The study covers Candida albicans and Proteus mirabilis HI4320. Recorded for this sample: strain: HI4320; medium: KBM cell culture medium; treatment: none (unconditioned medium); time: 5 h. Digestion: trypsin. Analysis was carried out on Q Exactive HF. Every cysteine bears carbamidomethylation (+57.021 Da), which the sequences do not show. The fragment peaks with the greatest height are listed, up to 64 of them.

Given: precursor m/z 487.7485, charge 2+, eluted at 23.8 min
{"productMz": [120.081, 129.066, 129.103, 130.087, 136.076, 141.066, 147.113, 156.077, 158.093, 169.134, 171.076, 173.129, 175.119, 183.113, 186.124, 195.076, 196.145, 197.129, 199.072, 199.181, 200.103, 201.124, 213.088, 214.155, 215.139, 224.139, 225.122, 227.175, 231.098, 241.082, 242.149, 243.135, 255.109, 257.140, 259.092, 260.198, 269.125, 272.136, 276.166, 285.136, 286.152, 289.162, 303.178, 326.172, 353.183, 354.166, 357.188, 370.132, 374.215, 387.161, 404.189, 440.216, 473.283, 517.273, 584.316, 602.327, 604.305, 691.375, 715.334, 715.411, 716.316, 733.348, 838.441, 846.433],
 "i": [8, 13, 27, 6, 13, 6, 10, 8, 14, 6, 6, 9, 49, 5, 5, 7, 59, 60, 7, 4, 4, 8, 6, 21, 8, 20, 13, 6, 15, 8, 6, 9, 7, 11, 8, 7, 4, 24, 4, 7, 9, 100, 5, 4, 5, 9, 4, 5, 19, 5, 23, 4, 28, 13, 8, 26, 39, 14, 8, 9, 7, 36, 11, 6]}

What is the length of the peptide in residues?
A total of 8 residues.

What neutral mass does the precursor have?
973.482 Da = 2 × (m/z − 1.00728).

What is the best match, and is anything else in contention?
QLESLDNR
Certainty: 99%

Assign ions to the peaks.
158.093 y1-NH3+
173.129 int. SL-CO
175.119 y1+
183.113 int. SL-H2O
201.124 int. SL
214.155 a2+
215.139 int. LE-CO
224.139 b2-H2O+
225.122 b2-NH3+
242.149 b2+
243.135 int. LE
272.136 y2-NH3+
289.162 y2+
353.183 b3-H2O+
354.166 b3-NH3+
387.161 y3-NH3+
404.189 y3+
440.216 b4-H2O+
517.273 y4+
604.305 y5+
715.334 y6-H2O+
716.316 y6-NH3+
733.348 y6+
846.433 y7+